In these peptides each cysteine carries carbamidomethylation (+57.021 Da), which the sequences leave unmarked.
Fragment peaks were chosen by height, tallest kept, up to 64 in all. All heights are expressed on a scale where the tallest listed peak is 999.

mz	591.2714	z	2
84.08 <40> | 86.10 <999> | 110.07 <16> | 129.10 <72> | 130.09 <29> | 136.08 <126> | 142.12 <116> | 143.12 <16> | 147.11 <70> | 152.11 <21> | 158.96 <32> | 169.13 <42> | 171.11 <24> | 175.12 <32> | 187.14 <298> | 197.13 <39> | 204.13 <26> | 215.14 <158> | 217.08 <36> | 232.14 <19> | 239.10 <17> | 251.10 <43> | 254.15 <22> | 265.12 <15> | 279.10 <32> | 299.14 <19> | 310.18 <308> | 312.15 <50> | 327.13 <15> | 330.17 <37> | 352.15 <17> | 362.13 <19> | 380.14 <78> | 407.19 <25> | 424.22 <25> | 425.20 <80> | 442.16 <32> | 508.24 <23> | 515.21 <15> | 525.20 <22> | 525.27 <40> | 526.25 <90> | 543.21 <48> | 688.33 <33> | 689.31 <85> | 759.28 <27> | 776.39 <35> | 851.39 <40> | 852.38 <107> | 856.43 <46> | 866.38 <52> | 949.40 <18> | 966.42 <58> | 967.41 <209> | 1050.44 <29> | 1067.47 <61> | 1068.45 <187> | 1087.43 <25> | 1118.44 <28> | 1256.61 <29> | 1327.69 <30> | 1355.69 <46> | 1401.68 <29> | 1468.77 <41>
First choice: ITDYYTN(deam)YK
Probability correct: 0.95
Alternatives: none
Monoisotopic mass: 1180.5288 Da; Explained intensity: 76%; Cleavages seen: 8 of 8; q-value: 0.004; From protein: K(+)-insensitive pyrophosphate-energized proton pump (hppA, A0A2K5AQX4); Residues: 335-343; Protein's organism: Candidatus Nitrosocaldus; Neutral mass: 1180.528 Da; Order taken from the database: none
Labelled peaks:
147.11 y1
310.18 y2
425.20 y3
526.25 y4
689.31 y5
852.38 y6
967.41 y7
1068.45 y8
215.14 b2
330.17 b3
129.10 y1-H2O
130.09 y1-NH3
407.19 y3-H2O
508.24 y4-H2O
949.40 y7-H2O
1050.44 y8-H2O
197.13 b2-H2O
312.15 b3-H2O
187.14 a2
217.08 internal TD
251.10 internal DY-CO
265.12 internal YT
279.10 internal DY
299.14 internal YY-CO
327.13 internal YY
362.13 internal TDY-H2O
380.14 internal TDY
442.16 internal DYY
543.21 internal TDYY
84.08 K-NH3 immonium
86.10 L/I immonium
136.08 Y immonium

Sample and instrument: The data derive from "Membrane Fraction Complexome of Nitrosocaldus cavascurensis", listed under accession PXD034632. Derived from Candidatus Nitrosocaldus cavascurensis. The study investigates the subunit composition of the archaeal ammonia monooxygenase (AMO) complex using blue-native PAGE complexome profiling of membrane protein complexes. This dataset covers the thermophilic ammonia-oxidizing archaeon Nitrosocaldus cavascurensis, grown as a bioreactor batch culture; selected gel bands from one membrane preparation were analysed by mass spectrometry. The sample: material: cell membrane fraction; medium: freshwater medium with 1 mM ammonium chloride and 1 mM pyruvate; setting: bioreactor batch culture at 68 °C, pH 7.0; extract: n-dodecyl-beta-D-maltoside solubilized membrane proteins, blue-native PAGE gel bands. Protein cleavage by trypsin. Measured on Q Exactive HF. The software merged each recognised isotope cluster into one peak at charge 1.